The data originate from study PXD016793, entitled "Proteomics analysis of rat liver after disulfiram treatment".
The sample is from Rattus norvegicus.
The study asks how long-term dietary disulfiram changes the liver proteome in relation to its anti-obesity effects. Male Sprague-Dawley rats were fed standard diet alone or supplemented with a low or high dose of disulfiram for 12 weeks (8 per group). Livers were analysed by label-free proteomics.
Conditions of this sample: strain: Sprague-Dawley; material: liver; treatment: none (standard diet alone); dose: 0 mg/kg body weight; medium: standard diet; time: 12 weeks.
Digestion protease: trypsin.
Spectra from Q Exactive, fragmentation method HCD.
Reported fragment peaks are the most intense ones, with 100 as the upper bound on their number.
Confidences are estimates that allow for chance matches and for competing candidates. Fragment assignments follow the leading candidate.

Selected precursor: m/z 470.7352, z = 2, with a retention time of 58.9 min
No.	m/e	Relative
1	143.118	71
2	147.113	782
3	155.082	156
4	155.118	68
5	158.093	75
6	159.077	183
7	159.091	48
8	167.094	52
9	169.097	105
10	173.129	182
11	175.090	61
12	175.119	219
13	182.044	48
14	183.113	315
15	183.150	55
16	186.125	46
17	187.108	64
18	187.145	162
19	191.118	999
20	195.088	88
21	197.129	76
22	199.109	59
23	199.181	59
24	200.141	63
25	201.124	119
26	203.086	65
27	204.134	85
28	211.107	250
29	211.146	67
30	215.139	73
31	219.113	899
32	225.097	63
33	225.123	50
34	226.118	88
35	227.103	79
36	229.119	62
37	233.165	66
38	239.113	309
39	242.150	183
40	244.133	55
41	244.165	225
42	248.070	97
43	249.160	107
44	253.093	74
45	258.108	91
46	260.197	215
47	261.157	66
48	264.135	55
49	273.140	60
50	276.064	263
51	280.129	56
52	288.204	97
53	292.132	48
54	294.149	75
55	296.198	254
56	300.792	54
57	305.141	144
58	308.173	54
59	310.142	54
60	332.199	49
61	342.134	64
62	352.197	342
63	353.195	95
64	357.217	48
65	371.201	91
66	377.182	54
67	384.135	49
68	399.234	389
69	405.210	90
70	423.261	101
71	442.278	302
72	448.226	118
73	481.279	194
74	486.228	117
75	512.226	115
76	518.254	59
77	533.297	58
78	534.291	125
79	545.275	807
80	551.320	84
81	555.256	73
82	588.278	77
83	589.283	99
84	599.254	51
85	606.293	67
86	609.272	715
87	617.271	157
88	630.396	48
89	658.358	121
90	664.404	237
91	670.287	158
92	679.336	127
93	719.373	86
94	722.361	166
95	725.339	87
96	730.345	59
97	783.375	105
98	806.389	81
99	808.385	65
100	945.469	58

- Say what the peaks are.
  147.113 [y1], 294.149 [y2], 512.226 [y4], 609.272 [y5], 305.141 [y5++], 722.361 [y6], 219.113 [b2], 332.199 [b3], 448.226 [y4-CH4SO], 545.275 [y5-CH4SO], 273.140 [y5-CH4SO++], 658.358 [y6-CH4SO], 191.118 [a2]

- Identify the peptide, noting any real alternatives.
  1. AFLPAM[Oxidation]M[Oxidation]K (98%)